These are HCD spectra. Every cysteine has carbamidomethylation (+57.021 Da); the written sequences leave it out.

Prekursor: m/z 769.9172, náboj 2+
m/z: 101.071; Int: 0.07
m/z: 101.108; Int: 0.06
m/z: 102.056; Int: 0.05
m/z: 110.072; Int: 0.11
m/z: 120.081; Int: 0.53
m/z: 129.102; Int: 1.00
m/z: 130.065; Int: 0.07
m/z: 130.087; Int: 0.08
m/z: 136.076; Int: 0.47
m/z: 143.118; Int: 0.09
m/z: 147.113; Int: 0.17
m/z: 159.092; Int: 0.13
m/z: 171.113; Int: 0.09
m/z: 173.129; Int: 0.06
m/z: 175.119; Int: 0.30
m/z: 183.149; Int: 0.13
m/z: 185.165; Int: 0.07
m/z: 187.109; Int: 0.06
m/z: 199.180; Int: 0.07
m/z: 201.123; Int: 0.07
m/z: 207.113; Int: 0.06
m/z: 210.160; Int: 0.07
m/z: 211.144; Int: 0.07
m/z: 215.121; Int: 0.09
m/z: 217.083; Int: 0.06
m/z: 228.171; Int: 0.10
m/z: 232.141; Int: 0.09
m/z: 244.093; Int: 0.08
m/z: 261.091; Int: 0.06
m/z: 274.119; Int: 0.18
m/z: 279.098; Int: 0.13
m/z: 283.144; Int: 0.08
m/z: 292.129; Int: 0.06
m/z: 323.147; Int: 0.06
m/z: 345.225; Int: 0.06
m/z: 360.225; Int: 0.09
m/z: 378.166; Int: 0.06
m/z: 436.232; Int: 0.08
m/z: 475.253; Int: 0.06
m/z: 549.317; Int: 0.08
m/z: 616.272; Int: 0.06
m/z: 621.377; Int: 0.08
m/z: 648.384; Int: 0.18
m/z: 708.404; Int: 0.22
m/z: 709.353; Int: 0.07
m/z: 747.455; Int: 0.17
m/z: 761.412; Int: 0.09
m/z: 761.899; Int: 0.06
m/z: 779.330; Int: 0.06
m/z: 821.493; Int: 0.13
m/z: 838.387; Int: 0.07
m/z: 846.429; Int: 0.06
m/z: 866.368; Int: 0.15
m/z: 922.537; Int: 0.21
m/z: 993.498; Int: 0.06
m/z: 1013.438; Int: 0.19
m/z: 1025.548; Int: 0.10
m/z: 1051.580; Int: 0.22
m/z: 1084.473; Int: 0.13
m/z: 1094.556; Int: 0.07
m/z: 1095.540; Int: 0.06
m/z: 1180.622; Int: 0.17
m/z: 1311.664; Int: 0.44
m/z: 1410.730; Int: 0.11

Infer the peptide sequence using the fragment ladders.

The precursor m/z of 769.9172 at charge 2+ translates to a neutral mass of 1537.820 Da.

For the y series, read from the C-terminus and start from water plus a proton (19.018):
y1 175.119: +156.101 = R
y2 232.141: +57.022 = G
y3 345.225: +113.084 = L/I
y5 621.377: +276.152 = a gap that may be L/I + Y (this step gives no order)
y6 708.404: +87.027 = S
y7 821.493: +113.089 = L/I
y8 922.537: +101.044 = T
y9 1051.580: +129.043 = E
y10 1180.622: +129.042 = E
y11 1311.664: +131.042 = M
y12 1410.730: +99.066 = V
Taking the last y ion from MH+ leaves 128.10 = K

What the steps support is KVMEETLS[276.152]LGR; they leave the rest open. L is written for L/I.

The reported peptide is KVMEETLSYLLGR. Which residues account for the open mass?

Gap 276.152 -> YL (276.147)
Calculated mass 1537.817 Da; observed 1537.820 Da.

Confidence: 99%
Fragment annotation: imm Y = 136.076 | y11 = 1311.664 | y1 = 175.119 | y9 = 1051.580 | y6 = 708.404 | y8 = 922.537 | y10 = 1180.622 | y7 = 821.493 | y12 = 1410.730 | b2 = 228.171 | y2 = 232.141 | y5 = 621.377 | b2-NH3 = 211.144 | b2-H2O = 210.160 | y3 = 345.225 | a1 = 101.108 | imm E = 102.056